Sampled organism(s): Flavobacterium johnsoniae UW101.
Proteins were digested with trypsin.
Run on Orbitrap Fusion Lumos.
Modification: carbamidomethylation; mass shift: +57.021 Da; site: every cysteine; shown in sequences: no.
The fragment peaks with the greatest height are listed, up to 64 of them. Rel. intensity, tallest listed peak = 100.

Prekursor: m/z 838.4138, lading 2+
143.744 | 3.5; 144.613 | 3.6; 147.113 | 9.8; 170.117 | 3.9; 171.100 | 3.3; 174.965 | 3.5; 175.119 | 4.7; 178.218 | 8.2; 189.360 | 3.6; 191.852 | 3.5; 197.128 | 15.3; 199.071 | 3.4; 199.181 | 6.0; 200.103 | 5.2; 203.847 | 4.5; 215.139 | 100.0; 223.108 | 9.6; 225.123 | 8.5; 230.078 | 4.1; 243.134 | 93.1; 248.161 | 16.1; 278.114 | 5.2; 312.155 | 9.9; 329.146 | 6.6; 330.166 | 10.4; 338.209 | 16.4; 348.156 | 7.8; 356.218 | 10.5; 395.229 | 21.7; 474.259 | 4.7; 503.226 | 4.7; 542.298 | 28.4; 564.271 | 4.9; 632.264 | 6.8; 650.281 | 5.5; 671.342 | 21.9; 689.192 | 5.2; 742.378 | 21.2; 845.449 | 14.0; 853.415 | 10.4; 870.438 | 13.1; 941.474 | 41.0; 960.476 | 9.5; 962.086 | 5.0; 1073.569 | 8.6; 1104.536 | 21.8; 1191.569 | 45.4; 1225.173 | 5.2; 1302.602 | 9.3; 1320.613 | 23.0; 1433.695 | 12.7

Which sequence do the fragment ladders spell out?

Precursor m/z = 838.4138, charge = 2+, neutral mass = 1674.813 Da.

Starting from water plus a proton (19.018), the y series reads from the C-terminus:
y1 147.113: +128.095 = K
y2 248.161: +101.048 = T
y3 395.229: +147.068 = F
y4 542.298: +147.069 = F
y5 671.342: +129.044 = E
y6 742.378: +71.036 = A
y7 870.438: +128.060 = Q
y8 941.474: +71.036 = A
y9 1104.536: +163.062 = Y
y10 1191.569: +87.033 = S
y11 1320.613: +129.044 = E
y12 1433.695: +113.082 = L/I
What remains between the final y ion and the whole peptide (MH+)? 242.13 = possibly E + L/I, or K + N (order not shown)

In the b series, reading runs from the N-terminus and begins at a proton (1.007):
b2 243.134: +242.127 = possibly E + L/I, or K + N (order not shown)
b3 356.218: +113.084 = L/I

So far the sequence reads [242.127]LESYAQAEFFTK, with masses in place of the unread parts. L = Leu or Ile.

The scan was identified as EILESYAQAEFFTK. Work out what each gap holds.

Gap 242.127 -> EI (242.127)
The peptide's calculated mass is 1674.814 Da.

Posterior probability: 99%
Labelled peaks:
  147.113 y1
  200.103 int(AQ)
  215.139 a2
  225.123 b2-H2O
  243.134 b2
  248.161 y2
  312.155 int(LES-H2O)
  329.146 int(QAE)
  330.166 int(LES)
  338.209 b3-H2O
  348.156 int(AEF)
  356.218 b3
  395.229 y3
  542.298 y4
  671.342 y5
  742.378 y6
  853.415 y7-NH3
  870.438 y7
  941.474 y8
  1104.536 y9
  1191.569 y10
  1302.602 y11-H2O
  1320.613 y11
  1433.695 y12